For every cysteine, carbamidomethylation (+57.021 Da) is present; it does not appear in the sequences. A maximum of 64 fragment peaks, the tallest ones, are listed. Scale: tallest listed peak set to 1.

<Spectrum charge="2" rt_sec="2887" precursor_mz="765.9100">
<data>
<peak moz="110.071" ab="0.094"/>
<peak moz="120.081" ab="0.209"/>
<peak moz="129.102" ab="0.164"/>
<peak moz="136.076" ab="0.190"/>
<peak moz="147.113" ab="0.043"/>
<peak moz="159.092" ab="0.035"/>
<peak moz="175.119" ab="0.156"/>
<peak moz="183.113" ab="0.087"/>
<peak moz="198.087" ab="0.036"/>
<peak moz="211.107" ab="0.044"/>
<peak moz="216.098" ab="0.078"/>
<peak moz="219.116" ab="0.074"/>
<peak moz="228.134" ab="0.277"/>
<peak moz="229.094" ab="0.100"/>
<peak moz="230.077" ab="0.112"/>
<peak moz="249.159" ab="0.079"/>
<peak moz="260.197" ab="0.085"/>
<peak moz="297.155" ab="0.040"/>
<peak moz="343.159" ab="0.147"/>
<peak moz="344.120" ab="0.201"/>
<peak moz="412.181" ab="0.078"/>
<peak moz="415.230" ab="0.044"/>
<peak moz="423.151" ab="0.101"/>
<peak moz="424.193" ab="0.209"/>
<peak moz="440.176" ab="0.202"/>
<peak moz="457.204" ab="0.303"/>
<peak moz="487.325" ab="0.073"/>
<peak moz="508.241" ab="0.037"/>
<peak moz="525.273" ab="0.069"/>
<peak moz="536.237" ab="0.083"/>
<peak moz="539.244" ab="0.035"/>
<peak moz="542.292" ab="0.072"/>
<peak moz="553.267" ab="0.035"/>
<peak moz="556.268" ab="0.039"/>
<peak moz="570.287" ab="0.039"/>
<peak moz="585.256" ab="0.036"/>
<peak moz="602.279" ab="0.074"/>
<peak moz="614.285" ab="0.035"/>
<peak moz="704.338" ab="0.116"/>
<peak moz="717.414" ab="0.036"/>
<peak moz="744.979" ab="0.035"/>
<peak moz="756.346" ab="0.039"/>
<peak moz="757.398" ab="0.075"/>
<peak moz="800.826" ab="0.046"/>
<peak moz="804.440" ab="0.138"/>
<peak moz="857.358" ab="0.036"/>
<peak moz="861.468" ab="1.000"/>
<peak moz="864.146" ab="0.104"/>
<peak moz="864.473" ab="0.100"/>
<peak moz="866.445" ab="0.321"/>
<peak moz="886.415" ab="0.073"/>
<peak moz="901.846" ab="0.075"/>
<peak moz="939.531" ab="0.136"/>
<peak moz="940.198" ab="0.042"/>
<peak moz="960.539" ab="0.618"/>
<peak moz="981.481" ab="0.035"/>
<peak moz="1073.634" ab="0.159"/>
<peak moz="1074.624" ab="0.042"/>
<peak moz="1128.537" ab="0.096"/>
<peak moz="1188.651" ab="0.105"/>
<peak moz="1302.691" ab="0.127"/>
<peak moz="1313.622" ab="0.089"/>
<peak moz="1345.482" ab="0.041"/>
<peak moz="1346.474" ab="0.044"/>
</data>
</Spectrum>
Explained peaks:
147.113  y1 +K
260.197  y2 +L
487.325  y4 +NL
717.414  y6 +TE
804.440  y7 +S
861.468  y8 +G
960.539  y9 +V
1188.651  y11 +DL
1302.691  y12 +N
228.134  b2 +LN
457.204  b4 +ND
570.287  b5 +L
129.102  y1-H2O
211.107  b2-NH3
440.176  b4-NH3
553.267  b5-NH3
542.292  a5
229.094  int NN
230.077  int ND
343.159  int NDL
344.120  int NND
Call: LNNDLVGSTENLLK at M+1
Reliability: strong
Cleavages seen: 10 of 13 | Protein match: Macoilin (MACO1, Q8N5G2) | Protein positions: 298-311 | Species: Homo sapiens | Measured neutral mass: 1529.805 Da (M+1 peak) | Order not shown by the fragments: L1-N2, T9-E10, N11-L12

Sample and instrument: The sample material stems from Homo sapiens. The protease used was trypsin. The data were collected using HCD fragmentation.